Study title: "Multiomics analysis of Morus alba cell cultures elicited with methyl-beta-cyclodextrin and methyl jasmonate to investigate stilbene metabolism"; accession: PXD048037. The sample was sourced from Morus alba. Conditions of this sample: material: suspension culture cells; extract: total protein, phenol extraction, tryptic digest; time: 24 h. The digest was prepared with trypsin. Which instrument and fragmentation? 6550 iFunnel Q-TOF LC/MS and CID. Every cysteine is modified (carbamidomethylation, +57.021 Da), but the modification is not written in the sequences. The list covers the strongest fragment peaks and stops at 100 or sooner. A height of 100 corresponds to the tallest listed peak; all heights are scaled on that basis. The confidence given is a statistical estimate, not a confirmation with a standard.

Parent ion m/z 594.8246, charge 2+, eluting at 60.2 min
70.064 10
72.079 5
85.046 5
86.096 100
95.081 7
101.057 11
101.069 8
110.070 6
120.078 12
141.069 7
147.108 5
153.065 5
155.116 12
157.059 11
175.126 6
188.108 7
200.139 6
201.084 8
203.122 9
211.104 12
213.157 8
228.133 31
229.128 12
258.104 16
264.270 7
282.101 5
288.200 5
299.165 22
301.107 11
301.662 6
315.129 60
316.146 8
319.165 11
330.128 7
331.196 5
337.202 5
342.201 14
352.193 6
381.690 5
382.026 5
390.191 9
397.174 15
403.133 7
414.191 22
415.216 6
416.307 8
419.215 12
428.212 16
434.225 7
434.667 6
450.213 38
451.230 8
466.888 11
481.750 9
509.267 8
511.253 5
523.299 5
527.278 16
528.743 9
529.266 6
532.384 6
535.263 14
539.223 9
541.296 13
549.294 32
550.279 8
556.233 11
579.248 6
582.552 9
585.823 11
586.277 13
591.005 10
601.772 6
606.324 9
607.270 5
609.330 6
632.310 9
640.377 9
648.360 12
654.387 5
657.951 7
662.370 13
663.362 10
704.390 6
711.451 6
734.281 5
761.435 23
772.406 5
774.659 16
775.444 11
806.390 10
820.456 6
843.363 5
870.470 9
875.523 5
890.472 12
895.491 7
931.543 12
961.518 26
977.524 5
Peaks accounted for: {"y4": 450.213, "y6": 662.370, "y7": 775.444, "y8": 890.472, "y9": 961.518, "b2": 228.133, "b4": 414.191, "b5": 527.278, "b6": 640.377, "b8": 870.470, "y10-H2O++": 529.266, "b2-NH3": 211.104, "b4-NH3": 397.174, "b5-H2O": 509.267, "a2": 200.139, "prec-H2O++": 585.823, "int. DLL": 342.201, "immonium V": 72.079, "immonium L/I": 86.096}
Peptide call: LNADLLVMGSR
Match confidence: very high, 99%
Other possibilities: none
Precursor mass error: +1.2 ppm | Cleavages seen: 7 of 10 | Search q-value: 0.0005 | From protein: Universal stress protein A-like protein (L484_007710, W9SLX9) | Position in protein: 125-135 | Observed mass: 1187.635 Da